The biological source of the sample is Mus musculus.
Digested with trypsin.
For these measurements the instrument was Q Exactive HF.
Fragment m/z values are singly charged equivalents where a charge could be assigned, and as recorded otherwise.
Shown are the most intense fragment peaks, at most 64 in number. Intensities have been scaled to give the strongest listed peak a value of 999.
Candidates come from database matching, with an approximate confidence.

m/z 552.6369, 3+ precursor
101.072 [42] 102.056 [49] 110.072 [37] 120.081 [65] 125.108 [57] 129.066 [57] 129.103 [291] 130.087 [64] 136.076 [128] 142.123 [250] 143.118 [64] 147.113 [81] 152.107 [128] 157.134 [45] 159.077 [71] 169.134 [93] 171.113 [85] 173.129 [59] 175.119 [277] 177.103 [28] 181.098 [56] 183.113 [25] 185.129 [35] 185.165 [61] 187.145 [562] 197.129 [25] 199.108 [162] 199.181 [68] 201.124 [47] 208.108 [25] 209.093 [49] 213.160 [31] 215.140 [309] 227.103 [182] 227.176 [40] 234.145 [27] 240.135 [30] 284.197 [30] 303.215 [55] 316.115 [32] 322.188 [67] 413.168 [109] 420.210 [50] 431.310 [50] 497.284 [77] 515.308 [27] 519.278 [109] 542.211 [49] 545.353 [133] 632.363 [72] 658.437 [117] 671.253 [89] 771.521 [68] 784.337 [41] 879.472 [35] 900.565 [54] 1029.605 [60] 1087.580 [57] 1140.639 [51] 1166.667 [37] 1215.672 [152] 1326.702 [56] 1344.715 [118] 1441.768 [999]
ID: LTPEE(cam)EEILNKKR (confidence 70%); or LTPE(cam)EEEILNKKR (confidence 15%)
Protein: Small ribosomal subunit protein eS8 (Rps8, P62242)
Location: 129-141
Neutral mass: 1654.889 Da
Fragment ions for the leading candidate: 102.06 [Imm-E], 171.11 [int. TP-CO], 175.12 [y(1)], 181.10 [int. TP-H2O], 187.15 [a(2)], 197.13 [b(2)-H2O], 199.11 [int. TP], 199.18 [int. IL-CO], 209.09 [int. PE-H2O], 215.14 [b(2)], 227.10 [int. PE], 227.18 [int. IL], 284.20 [a(3)], 303.22 [y(2)], 316.12 [int. EE(cam)], 413.17 [int. PEE(cam)], 431.31 [y(3)], 515.31 [y(8)^2], 542.21 [int. PEE(cam)E], 545.35 [y(4)], 658.44 [y(5)], 671.25 [int. PEE(cam)EE], 771.52 [y(6)], 784.34 [int. PEE(cam)EEI], 900.57 [y(7)], 1029.61 [y(8)], 1215.67 [y(9)], 1326.70 [y(10)-H2O], 1344.72 [y(10)], 1441.77 [y(11)]